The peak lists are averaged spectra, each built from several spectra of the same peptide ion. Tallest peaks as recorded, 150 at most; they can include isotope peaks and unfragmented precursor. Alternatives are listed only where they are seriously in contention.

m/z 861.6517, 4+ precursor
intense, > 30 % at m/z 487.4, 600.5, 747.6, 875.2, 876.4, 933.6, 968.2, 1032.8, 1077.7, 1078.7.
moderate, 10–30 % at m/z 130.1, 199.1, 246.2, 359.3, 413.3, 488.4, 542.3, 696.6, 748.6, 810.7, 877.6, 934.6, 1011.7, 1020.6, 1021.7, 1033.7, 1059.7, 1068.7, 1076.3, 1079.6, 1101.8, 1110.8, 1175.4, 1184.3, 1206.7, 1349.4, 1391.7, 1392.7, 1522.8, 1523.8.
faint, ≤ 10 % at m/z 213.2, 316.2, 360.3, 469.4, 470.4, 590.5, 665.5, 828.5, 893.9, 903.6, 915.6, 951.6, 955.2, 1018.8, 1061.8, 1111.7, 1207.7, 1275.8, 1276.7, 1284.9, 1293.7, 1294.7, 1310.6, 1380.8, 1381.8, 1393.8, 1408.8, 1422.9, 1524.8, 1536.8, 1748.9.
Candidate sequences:
  IVDISHYYREDMPEWESSEGSGEFLQLAR [very strong, 99%]
PTMs: none
Calculated monoisotopic mass: 3442.5776 Da
Intensity explained: 79%
Bonds covered: 21 of 28
Fragment assignments:
- b2, 213.2
- y2, 246.2
- y3, 359.3
- y3 13C, 360.3
- a4, 413.3
- y4-H2O, 469.4
- y4-NH3, 470.4
- y4, 487.4
- y4 13C, 488.4
- y5, 600.5
- b6, 665.5
- b11++, 696.6
- y6, 747.6
- y6 13C, 748.6
- b13++, 810.7
- b7, 828.5
- b14++, 875.2
- y8-H2O, 915.6
- y8, 933.6
- y8 13C, 934.6
- b15++, 968.2
- y9, 1020.6
- y9 13C, 1021.7
- b16++, 1032.8
- y10-H2O, 1059.7
- b17++, 1076.3
- y10, 1077.7
- y10 13C, 1078.7
- b18-H2O++, 1110.8
- b19++, 1184.3
- y11, 1206.7
- y11 13C, 1207.7
- b10, 1276.7
- b22++, 1284.9
- y12, 1293.7
- y12 13C, 1294.7
- b23++, 1349.4
- y13, 1380.8
- y13 13C, 1381.8
- b11, 1391.7
- b11 13C, 1392.7
- b24++, 1422.9
- b12, 1522.8
- b12 13C, 1523.8
- b14, 1748.9

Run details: The specimen is from Zea mays. Fragmentation by HCD. Low-resolution MS/MS; allow 0.5 m/z on fragment masses.